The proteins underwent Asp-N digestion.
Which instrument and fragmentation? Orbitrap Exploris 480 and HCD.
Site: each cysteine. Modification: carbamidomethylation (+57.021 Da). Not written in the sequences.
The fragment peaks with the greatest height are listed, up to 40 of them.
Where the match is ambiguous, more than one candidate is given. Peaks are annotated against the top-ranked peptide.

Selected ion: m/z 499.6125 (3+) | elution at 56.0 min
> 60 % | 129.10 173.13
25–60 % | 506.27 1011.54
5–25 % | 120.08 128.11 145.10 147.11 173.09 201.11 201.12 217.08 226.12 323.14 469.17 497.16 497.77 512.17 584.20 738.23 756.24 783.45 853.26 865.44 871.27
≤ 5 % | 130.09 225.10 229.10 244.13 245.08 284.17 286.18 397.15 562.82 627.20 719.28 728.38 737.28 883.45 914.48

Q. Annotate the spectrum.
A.
m/z 147.11: y1 +K
m/z 284.17: y2 +H
m/z 783.45: y7
m/z 914.48: y8 +M
m/z 1011.54: y9 +P
m/z 506.27: y9^2
m/z 562.82: y10^2 +I
m/z 201.12: b2 +TV
m/z 129.10: y1-18
m/z 130.09: y1-17
m/z 173.13: a2
m/z 145.10: int. TA-28
m/z 173.09: int. TA
m/z 201.11: int. PM-28
m/z 229.10: int. PM
m/z 286.18: int. TAI

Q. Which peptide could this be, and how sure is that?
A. TVTAIPMSGKNIHK (0.99)

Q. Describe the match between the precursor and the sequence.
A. The deviation from the calculated m/z of 499.6133 is -1.6 ppm.

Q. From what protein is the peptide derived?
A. methylated diphthine methylhydrolase (LOC113492194, A0A7E5VAP7), residues 17 to 30.